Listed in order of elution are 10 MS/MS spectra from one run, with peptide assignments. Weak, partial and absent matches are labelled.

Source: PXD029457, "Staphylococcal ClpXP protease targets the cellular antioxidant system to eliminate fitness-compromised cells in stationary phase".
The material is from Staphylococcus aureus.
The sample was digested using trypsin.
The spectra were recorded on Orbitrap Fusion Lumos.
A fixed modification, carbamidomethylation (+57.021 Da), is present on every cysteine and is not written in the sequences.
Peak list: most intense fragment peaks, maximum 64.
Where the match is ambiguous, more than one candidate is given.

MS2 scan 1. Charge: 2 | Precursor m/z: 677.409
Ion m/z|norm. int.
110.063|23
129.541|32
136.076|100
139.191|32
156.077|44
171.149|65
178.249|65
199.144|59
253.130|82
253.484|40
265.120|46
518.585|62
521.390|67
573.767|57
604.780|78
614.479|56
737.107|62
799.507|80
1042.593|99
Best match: VVLDTQKVLPNK
Conf.: weak
Other candidates: none in contention
Peak labels: 1042.593 -> y9, 199.144 -> b2, 171.149 -> a2

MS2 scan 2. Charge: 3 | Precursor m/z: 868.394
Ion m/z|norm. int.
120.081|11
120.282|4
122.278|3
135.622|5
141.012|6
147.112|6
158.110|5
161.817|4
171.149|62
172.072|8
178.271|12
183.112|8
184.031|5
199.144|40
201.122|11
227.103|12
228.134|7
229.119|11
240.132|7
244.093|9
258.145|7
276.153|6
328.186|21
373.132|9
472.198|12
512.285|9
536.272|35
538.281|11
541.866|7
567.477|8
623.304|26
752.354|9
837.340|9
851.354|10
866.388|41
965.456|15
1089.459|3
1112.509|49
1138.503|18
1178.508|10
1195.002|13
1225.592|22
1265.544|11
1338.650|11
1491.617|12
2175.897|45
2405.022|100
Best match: VVEVNEELEDSPEFVNESPYEK with a sodium ion in place of a proton (+21.982 Da) (unlocalised)
Conf.: strong
Other candidates: none in contention
Peak labels: 147.112 -> y1, 276.153 -> y2, 536.272 -> y4, 623.304 -> y5, 752.354 -> y6, 866.388 -> y7, 965.456 -> y8, 1112.509 -> y9, 1138.503 -> y19++, 2405.022 -> y20, 199.144 -> b2, 328.186 -> b3, 1178.508 -> b10, 1265.544 -> b11, 1491.617 -> b13, 258.145 -> y2-H2O, 171.149 -> a2, 201.122 -> internal VE-CO, 227.103 -> internal PE, 229.119 -> internal VE, 244.093 -> internal NE, 120.081 -> Imm-F

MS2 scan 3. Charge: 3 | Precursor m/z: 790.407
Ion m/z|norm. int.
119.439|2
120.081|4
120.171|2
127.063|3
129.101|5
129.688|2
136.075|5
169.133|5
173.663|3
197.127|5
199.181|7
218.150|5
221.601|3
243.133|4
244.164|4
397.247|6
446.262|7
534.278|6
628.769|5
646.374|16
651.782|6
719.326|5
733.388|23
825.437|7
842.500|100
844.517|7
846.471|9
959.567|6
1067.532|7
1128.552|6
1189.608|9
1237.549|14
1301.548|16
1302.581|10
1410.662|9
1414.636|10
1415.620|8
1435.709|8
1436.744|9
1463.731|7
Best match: IGM(+15.99)TQVFGENGELIPVTVVEAK with a sodium ion in place of a proton (+21.982 Da); the site is not settled
Conf.: weak
Other candidates: none in contention
Peak labels: 218.150 -> y2, 446.262 -> y4, 646.374 -> y6, 842.500 -> y8, 1128.552 -> y21++, 1301.548 -> b12, 1414.636 -> b13, 129.101 -> y1-H2O, 1237.549 -> b12-CH4SO, 169.133 -> internal PV-CO, 197.127 -> internal PV, 243.133 -> internal EL, 397.247 -> internal PVTV, 120.081 -> Imm-F

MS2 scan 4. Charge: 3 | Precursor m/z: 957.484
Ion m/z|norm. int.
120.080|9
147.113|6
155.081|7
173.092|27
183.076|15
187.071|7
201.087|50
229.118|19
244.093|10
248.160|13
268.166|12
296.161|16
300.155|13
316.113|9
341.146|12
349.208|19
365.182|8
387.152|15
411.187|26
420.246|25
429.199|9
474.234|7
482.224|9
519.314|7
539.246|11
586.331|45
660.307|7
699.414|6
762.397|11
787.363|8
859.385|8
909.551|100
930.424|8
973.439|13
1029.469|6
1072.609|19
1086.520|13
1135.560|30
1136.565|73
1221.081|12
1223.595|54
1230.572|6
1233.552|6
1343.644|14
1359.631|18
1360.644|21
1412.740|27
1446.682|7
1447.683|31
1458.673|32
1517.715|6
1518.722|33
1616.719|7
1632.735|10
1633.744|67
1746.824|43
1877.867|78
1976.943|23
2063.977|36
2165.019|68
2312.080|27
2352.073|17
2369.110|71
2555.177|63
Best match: ITSGHSEFNLSGLDPDQYPLLPQVSR
Conf.: strong
Other candidates: none in contention
Peak labels: 586.331 -> y5, 699.414 -> y6, 909.551 -> y8, 1072.609 -> y9, 1412.740 -> y12, 859.385 -> b8, 973.439 -> b9, 1086.520 -> b10, 1230.572 -> b12, 1343.644 -> b13, 1458.673 -> b14, 1135.560 -> y20-H2O++, 341.146 -> internal PDQ, 120.080 -> Imm-F

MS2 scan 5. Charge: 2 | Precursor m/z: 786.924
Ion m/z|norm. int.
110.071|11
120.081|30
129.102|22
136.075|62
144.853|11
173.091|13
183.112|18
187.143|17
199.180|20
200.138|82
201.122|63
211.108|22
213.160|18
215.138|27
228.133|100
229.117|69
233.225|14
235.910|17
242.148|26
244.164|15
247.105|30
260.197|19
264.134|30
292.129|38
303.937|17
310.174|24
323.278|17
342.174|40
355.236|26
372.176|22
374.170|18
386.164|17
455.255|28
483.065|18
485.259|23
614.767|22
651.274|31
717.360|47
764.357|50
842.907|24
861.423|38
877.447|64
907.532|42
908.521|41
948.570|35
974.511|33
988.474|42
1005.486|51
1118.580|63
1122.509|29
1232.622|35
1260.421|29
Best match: NLNIIQLIW(+31.99)NDGK
Conf.: strong
Other candidates: none in contention
Peak labels: 651.274 -> y5, 764.357 -> y6, 877.447 -> y7, 1005.486 -> y8, 1118.580 -> y9, 228.133 -> b2, 342.174 -> b3, 455.255 -> b4, 129.102 -> y1-H2O, 374.170 -> y6-NH3++, 988.474 -> y8-NH3, 211.108 -> b2-NH3, 200.138 -> a2

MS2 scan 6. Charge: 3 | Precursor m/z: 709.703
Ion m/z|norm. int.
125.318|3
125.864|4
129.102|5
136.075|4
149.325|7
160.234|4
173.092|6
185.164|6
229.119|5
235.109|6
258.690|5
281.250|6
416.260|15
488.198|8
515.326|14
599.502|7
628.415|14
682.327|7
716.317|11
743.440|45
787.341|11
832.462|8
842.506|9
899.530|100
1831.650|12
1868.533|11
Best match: TADEALDAVENVGVDLVAIGR
Conf.: very strong
Other candidates: none in contention
Peak labels: 416.260 -> y4, 515.326 -> y5, 628.415 -> y6, 743.440 -> y7, 842.506 -> y8, 899.530 -> y9, 173.092 -> b2, 488.198 -> b5, 787.341 -> b8, 229.119 -> internal LD

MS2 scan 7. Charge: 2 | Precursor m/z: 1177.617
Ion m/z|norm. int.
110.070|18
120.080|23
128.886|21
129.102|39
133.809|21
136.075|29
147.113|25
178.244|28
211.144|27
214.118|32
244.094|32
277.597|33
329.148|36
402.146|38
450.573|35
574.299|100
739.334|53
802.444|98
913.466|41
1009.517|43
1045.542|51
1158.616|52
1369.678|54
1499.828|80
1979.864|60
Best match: GGVDLANEVLEVIDQPNSFKPL
Conf.: strong
Other candidates: none in contention
Peak labels: 802.444 -> y7, 1045.542 -> y9, 1158.616 -> y10, 1499.828 -> y13, 214.118 -> b3, 329.148 -> b4, 211.144 -> y2-H2O, 913.466 -> y8-NH3, 1369.678 -> y12-NH3, 739.334 -> b8-NH3, 244.094 -> internal NE, 574.299 -> internal PNSFK, 120.080 -> Imm-F

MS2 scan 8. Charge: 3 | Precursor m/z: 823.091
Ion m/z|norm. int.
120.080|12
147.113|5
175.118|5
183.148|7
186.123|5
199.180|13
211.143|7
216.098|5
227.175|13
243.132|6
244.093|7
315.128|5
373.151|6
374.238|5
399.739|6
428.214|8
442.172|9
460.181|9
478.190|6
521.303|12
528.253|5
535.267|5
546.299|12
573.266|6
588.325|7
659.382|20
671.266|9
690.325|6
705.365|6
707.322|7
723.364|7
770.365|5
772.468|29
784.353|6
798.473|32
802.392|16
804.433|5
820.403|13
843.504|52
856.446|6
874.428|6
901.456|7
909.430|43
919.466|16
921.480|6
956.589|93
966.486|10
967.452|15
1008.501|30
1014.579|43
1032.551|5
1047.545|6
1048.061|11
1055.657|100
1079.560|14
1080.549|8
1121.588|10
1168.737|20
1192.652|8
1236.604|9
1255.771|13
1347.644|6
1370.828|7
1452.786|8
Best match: FGTCAGLIVLAQDIVGEEGYLNK
Conf.: very strong
Other candidates: none in contention
Peak labels: 147.113 -> y1, 374.238 -> y3, 723.364 -> y6, 909.430 -> y8, 1008.501 -> y9, 1121.588 -> y10, 1236.604 -> y11, 707.322 -> b7, 820.403 -> b8, 919.466 -> b9, 1032.551 -> b10, 705.365 -> y6-H2O, 1347.644 -> y12-NH3, 802.392 -> b8-H2O, 901.456 -> b9-H2O, 315.128 -> internal AQD, 428.214 -> internal LAQD, 120.080 -> Imm-F

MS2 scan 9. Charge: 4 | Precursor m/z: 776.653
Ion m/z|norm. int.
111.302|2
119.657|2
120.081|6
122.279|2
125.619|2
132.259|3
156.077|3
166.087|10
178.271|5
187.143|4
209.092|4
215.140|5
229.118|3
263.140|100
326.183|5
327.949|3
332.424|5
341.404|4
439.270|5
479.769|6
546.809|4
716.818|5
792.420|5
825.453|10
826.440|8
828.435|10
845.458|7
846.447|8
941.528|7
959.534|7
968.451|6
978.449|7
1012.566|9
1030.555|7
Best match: LGDLAPTLLDLLNVEQPEDMTGESLIK(+42.01)H
Conf.: weak
Other candidates: none in contention
Peak labels: 156.077 -> y1, 326.183 -> y2, 439.270 -> y3, 825.453 -> y7, 846.447 -> y22+++

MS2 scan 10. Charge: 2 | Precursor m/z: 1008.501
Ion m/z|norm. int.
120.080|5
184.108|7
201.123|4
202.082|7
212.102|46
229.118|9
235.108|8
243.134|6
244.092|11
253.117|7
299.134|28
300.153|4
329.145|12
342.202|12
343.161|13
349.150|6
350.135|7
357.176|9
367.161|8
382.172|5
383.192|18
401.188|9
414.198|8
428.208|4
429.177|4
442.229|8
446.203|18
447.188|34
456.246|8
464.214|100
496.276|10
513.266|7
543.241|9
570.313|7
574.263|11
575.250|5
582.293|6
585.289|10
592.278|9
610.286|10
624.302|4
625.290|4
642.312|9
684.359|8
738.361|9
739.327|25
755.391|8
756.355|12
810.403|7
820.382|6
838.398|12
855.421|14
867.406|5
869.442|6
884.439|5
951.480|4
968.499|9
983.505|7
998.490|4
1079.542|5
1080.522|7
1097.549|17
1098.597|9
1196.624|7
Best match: GGVDLANEVLEVIDQPNSF
Conf.: very strong
Other candidates: none in contention
Peak labels: 253.117 -> y2, 367.161 -> y3, 464.214 -> y4, 592.278 -> y5, 820.382 -> y7, 329.145 -> b4, 442.229 -> b5, 513.266 -> b6, 756.355 -> b8, 855.421 -> b9, 968.499 -> b10, 1097.549 -> b11, 1196.624 -> b12, 235.108 -> y2-H2O, 349.150 -> y3-H2O, 350.135 -> y3-NH3, 446.203 -> y4-H2O, 447.188 -> y4-NH3, 574.263 -> y5-H2O, 575.250 -> y5-NH3, 610.286 -> b7-NH3, 739.327 -> b8-NH3, 838.398 -> b9-NH3, 951.480 -> b10-NH3, 1079.542 -> b11-H2O, 1080.522 -> b11-NH3, 184.108 -> internal PN-CO, 201.123 -> internal DL-CO, 202.082 -> internal NS, 212.102 -> internal PN, 229.118 -> internal DL, 243.134 -> internal LE, 244.092 -> internal NE, 299.134 -> internal PNS, 300.153 -> internal DLA, 342.202 -> internal EVL, 343.161 -> internal NEV, 357.176 -> internal IDQ, 414.198 -> internal DLAN, 456.246 -> internal NEVL, 120.080 -> Imm-F